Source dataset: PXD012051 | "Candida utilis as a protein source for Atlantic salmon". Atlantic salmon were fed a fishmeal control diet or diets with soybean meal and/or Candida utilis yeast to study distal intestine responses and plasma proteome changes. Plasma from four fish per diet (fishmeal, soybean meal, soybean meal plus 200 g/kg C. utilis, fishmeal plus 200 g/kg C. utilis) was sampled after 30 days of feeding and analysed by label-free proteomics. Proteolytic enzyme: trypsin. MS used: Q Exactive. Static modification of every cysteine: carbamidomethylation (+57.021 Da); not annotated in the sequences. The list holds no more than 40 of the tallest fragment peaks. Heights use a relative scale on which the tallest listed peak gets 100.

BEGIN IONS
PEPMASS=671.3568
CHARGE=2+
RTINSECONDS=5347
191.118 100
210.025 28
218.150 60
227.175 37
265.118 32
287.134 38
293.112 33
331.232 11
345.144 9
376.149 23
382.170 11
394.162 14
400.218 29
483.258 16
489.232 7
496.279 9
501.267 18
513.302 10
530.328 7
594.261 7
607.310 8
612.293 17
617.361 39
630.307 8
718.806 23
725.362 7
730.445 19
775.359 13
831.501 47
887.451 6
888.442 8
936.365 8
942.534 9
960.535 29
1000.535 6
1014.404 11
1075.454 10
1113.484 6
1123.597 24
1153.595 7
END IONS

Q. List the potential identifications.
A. AFYETISQAIKA
ID confidence: very strong, 99%

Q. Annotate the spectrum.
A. 218.150 [y2], 331.232 [y3], 530.328 [y5], 617.361 [y6], 730.445 [y7], 960.535 [y9], 1123.597 [y10], 513.302 [y5-NH3], 594.261 [b5-H2O], 191.118 [a2], 265.118 [int. YE-CO], 287.134 [int. SQA], 293.112 [int. YE], 376.149 [int. YET-H2O], 394.162 [int. YET], 400.218 [int. ISQA]

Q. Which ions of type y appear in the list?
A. y2, y3, y5, y6, y7, y9 and y10.

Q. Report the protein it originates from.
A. Apolipoprotein A-I (APOA1, B5XBH3), residues 251 to 262.